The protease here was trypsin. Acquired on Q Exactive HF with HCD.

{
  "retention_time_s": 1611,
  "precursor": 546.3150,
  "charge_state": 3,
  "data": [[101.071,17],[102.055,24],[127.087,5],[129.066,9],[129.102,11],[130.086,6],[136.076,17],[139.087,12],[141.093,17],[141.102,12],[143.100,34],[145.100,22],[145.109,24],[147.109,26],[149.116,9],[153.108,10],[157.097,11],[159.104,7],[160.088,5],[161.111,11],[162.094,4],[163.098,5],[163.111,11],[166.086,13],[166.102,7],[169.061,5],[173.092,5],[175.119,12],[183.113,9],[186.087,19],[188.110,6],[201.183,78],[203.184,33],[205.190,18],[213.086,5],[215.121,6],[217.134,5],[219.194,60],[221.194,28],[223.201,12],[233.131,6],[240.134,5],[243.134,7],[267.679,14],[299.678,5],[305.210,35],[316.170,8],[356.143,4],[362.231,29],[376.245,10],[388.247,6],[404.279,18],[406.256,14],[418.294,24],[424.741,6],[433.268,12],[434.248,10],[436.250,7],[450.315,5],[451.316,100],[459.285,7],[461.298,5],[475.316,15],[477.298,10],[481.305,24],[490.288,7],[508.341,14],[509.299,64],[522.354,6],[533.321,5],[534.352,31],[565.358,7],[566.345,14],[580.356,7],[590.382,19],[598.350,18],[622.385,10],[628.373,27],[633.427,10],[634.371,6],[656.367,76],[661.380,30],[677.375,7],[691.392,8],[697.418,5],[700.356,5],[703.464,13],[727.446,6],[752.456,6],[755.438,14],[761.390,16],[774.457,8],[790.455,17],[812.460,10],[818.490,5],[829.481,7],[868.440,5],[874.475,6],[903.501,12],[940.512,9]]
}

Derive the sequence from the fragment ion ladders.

A precursor at m/z 546.3150 with charge 3+ means a neutral mass of 1635.923 Da.

y ions, from the C-terminus, starting at water plus a proton (19.018):
y1 451.316: +432.298 = K(+304.21)
y2 598.350: +147.034 = M(+15.99)
y3 697.418: +99.068 = V
Last y ion to MH+: 939.51 = a gap that this step does not resolve

The b series is read from the N-terminus and starts from a proton (1.007):
b1 362.231: +361.224 = G with the terminal +304.21
b2 509.299: +147.068 = F
b3 656.367: +147.068 = F
b4 755.438: +99.071 = V
b5 812.460: +57.022 = G
b6 940.512: +128.052 = Q
Difference between MH+ less water and the last b ion: 678.41 = a gap that this step does not resolve

The match is (+304.21)-GFFVGQVM(+15.99)K(+304.21) (calculated mass 1635.927 Da).

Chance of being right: 99%
Annotated peaks:
101.071  Q immonium
267.679  y2-CH4SO^2+
299.678  y2^2+
305.210  tag ion
362.231  b1
451.316  y1
481.305  a2
509.299  b2
534.352  y2-CH4SO
598.350  y2
628.373  a3
656.367  b3
697.418  y3
755.438  b4
812.460  b5
940.512  b6